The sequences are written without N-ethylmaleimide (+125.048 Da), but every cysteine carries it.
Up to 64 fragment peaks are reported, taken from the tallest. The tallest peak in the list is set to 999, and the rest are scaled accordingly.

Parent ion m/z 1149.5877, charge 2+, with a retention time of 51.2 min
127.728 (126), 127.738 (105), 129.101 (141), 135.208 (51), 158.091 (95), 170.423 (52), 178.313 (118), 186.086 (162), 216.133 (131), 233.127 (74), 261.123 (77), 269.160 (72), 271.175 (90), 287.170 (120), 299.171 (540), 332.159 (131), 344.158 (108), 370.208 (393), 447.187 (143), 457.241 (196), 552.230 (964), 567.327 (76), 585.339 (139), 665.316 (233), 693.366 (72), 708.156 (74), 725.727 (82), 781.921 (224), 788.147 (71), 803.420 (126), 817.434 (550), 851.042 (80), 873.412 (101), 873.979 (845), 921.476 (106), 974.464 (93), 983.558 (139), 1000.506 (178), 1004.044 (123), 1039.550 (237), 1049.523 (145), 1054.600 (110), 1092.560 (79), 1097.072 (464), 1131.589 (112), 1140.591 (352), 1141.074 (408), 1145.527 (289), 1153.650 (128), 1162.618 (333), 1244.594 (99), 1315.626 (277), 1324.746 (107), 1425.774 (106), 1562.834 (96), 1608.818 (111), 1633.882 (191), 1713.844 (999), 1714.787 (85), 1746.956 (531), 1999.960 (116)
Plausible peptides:
* NALASKPTTVAVGNTHALPYADS	99%
PTMs: none
Calculated monoisotopic mass: 2297.1652 Da
Error: -1.9 ppm
Bond coverage: 17 of 22
Observed mass: 2297.161 Da
Fragment ions:
mz,ion
158.091,a2
186.086,b2
216.133,int. SK
233.127,int. PY-CO
261.123,int. PY
269.160,int. ASK-H2O
271.175,a3
287.170,int. ASK
299.171,b3
332.159,int. PYA
370.208,b4
447.187,int. PYAD
457.241,b5
552.230,y5
567.327,b6-H2O
585.339,b6
665.316,y6
781.921,b16++
817.434,b17++
873.412,y8
873.979,b18++
921.476,y18++
974.464,y9
983.558,b10
1000.506,y20++
1004.044,b20++
1039.550,b21++
1054.600,b11
1092.560,y22++
1097.072,b22++
1140.591,precursor-H2O++
1141.074,precursor-NH3++
1145.527,y11
1153.650,b12
1244.594,y12
1315.626,y13
1324.746,b14
1425.774,b15
1562.834,b16
1633.882,b17
1713.844,y17
1746.956,b18

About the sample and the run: Species listed for the study: Yarrowia lipolytica and Rhodotorula toruloides. Conditions of this sample: strain: IFO0880; material: cells; method: label-free data-dependent acquisition, Orbitrap Fusion Lumos. For digestion, trypsin was used. Frag. method: HCD.